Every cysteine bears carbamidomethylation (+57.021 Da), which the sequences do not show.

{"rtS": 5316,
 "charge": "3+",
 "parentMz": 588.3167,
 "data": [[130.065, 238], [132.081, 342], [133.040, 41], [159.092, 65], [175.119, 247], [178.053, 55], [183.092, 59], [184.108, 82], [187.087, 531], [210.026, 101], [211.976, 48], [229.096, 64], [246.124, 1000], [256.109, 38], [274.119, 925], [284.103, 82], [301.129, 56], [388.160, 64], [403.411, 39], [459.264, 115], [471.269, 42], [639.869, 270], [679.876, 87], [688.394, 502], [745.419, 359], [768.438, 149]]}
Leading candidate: SWNPPSGLRPLSPAQR, 0.90
Modifications: none; Chemical formula: C78H123N25O22; Precursor mass error: +0.5 ppm; Intensity explained: 70%; Bond coverage: 6 of 15; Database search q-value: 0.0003; Protein match: Uncharacterized protein (CHLRE_16g684950v5, A8IS96); Location: 18-33; Protein's organism: Chlamydomonas reinhardtii
Annotation:
ion	m/z
imm W	159.092
y1	175.119
a2	246.124
b2-18	256.109
b2	274.119
internal WN	301.129
b3	388.160
y13(3+)	459.264
y4	471.269
y12(2+)	639.869
y13-17(2+)	679.876
y13(2+)	688.394
y14(2+)	745.419
y7	768.438

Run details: The analysed material came from Chlamydomonas reinhardtii. The study characterises the mitochondrial ribosome of the green alga Chlamydomonas reinhardtii by biochemistry, cryo-EM, cryo-ET and amiRNA knockdowns. Mitoribosomes were isolated from purified mitochondria by sucrose density gradients, and gradient fractions were analysed by nanoLC-MS/MS to identify their protein composition. Only one run is deposited here. Proteolysis: trypsin. The mass spectrometer used for acquisition was Q Exactive.